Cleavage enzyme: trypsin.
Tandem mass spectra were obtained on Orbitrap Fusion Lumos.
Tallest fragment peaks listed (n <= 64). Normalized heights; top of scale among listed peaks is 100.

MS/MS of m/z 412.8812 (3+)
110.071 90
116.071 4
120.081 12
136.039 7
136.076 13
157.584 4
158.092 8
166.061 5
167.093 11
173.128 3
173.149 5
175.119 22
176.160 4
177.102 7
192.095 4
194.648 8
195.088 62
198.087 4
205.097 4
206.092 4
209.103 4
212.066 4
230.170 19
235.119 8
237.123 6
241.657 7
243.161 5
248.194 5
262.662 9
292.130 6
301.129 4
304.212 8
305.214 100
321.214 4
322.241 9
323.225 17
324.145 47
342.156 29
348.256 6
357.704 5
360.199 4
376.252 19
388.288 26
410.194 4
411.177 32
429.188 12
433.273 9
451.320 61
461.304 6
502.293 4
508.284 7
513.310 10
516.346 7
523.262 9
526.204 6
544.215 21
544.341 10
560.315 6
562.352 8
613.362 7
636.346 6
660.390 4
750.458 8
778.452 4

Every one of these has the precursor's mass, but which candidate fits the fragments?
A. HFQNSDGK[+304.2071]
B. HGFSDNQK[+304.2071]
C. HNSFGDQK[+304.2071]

B, i.e. HGFSDNQK[+304.2071]. Looking at matched b and y ions, we get 1 for A, 5 for B and 1 for C.

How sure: high
Matched peaks: 305.214 is intact tag, 110.071 is imm H, 195.088 is b(2), 451.320 is y(1), 324.145 is b(3)-18, 411.177 is b(4)-18, 342.156 is b(3), 544.215 is b(5), 429.188 is b(4), 120.081 is imm F, 167.093 is a(2), 562.352 is y(2)-17, 177.102 is GF-28 internal, 292.130 is GFS internal, 526.204 is b(5)-18, 206.092 is b(4)-18^2+, 205.097 is GF internal